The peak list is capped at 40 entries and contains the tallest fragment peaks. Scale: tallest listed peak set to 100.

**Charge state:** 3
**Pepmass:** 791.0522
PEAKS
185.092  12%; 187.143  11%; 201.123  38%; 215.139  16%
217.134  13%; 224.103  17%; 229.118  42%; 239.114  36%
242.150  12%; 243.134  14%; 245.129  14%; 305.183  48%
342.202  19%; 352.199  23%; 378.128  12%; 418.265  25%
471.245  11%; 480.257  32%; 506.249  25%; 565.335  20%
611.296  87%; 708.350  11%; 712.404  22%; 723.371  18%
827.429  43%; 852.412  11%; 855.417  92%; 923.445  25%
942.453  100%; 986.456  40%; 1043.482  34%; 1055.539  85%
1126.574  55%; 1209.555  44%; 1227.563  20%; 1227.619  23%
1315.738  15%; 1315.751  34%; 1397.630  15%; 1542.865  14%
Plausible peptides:
1. THLQMPFMGTTAIDDFFIGTK: 0.99
Mods: none
Calculated mass: 2370.1388 Da
Precursor neutral mass: 2370.135 Da
Termini: one end was not made by the enzyme
Labelled peaks:
m/z 942.453: y8
m/z 855.417: b7
m/z 611.296: b5
m/z 1055.539: y9
m/z 1126.574: y10
m/z 305.183: y3
m/z 827.429: y7
m/z 229.118: internal-ID
m/z 986.456: b8
m/z 201.123: y4-NH3^2
m/z 239.114: b2
m/z 1043.482: b9
m/z 480.257: b4
m/z 418.265: y4
m/z 1227.619: y11
m/z 352.199: b3
m/z 712.404: y6
m/z 1227.563: b11-H2O
m/z 565.335: y5
m/z 245.129: internal-PF
m/z 217.134: internal-PF-CO
m/z 242.150: internal-LQ
m/z 378.128: internal-DDF
m/z 708.350: b6

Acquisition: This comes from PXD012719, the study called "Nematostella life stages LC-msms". Species: Nematostella vectensis. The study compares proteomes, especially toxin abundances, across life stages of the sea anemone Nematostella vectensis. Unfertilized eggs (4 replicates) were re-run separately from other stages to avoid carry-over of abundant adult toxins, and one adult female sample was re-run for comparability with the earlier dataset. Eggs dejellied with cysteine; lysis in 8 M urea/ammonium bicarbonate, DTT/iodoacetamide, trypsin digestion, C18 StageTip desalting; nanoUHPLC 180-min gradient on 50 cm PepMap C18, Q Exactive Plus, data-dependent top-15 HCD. Digestion: trypsin. The software merged each recognised isotope cluster into one peak at charge 1.